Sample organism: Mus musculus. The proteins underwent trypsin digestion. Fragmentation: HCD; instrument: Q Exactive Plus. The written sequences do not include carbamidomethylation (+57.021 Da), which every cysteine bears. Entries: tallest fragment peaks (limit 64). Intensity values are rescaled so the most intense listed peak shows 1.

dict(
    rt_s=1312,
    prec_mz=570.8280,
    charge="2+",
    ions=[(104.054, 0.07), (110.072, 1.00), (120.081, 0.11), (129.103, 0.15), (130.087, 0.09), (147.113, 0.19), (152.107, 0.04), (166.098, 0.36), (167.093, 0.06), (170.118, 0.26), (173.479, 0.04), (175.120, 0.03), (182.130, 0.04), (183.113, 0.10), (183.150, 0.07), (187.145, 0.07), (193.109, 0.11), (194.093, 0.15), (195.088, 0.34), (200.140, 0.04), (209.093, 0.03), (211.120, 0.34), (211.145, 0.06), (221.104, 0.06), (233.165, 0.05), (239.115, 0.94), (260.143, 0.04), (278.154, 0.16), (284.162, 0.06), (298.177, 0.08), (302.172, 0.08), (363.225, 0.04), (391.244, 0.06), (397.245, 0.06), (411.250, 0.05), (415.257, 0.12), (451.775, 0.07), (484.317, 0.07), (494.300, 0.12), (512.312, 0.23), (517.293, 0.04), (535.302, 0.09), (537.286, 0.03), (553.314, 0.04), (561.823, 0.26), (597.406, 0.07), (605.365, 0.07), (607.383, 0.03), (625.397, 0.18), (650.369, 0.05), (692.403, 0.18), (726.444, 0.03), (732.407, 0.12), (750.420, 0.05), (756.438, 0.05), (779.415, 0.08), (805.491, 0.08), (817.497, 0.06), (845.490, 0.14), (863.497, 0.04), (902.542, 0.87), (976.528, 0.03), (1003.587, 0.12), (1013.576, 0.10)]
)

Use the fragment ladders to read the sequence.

The precursor has m/z 570.8280 and charge 2+, which gives a neutral mass of 1139.641 Da.

Stepping through the y ions from the C-terminus, beginning from water plus a proton (19.018):
y1 147.113: +128.095 = K
y2 278.154: +131.041 = M
y3 391.244: +113.090 = L/I
y? 605.365: +214.121 = a gap (could be L/I + T, in either order)
y? 692.403: +87.038 = S
y? 805.491: +113.088 = L/I
y? 902.542: +97.051 = P
y? 1003.587: +101.045 = T
The whole peptide (MH+) lies 137.06 above the last y ion, matching H

Starting from a proton (1.007), the b series reads from the N-terminus:
b2 239.115: +238.108 = a gap (could be H + T, in either order)
b? 750.420: +511.305 = a stretch that the mass alone does not identify
b? 863.497: +113.077 = L/I
From the last b ion to the whole peptide (MH+ - H2O): 259.14 = a gap (could be K + M, in either order)

So far the sequence reads HTPLS{214.121}LMK, with masses in place of the unread parts. Any L could be I.

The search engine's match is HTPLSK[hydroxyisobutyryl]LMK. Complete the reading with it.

214.121: K[hydroxyisobutyryl], 214.132 by calculation
Total: 1139.637 Da calculated, 1139.641 Da from the precursor.

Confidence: 90%
Labelled peaks: 147.113 y_1; 278.154 y_2; 391.244 y_3; 605.365 y_4; 692.403 y_5; 805.491 y_6; 902.542 y_7; 451.775 y_7^2; 1003.587 y_8; 239.115 b_2; 750.420 b_6; 863.497 b_7; 129.103 y_1-18; 130.087 y_1-17; 260.143 y_2-18; 221.104 b_2-18; 732.407 b_6-18; 845.490 b_7-18; 976.528 b_8-18; 211.120 a_2; 561.823 precursor-18^2; 183.150 internal PL-28; 211.145 internal PL; 284.162 internal SK[hydroxyisobutyryl]-18; 298.177 internal PLS; 302.172 internal SK[hydroxyisobutyryl]; 397.245 internal LSK[hydroxyisobutyryl]-18; 415.257 internal LSK[hydroxyisobutyryl]; 512.312 internal PLSK[hydroxyisobutyryl]; 625.397 internal PLSK[hydroxyisobutyryl]L; 756.438 internal PLSK[hydroxyisobutyryl]LM; 104.054 Imm-M; 110.072 Imm-H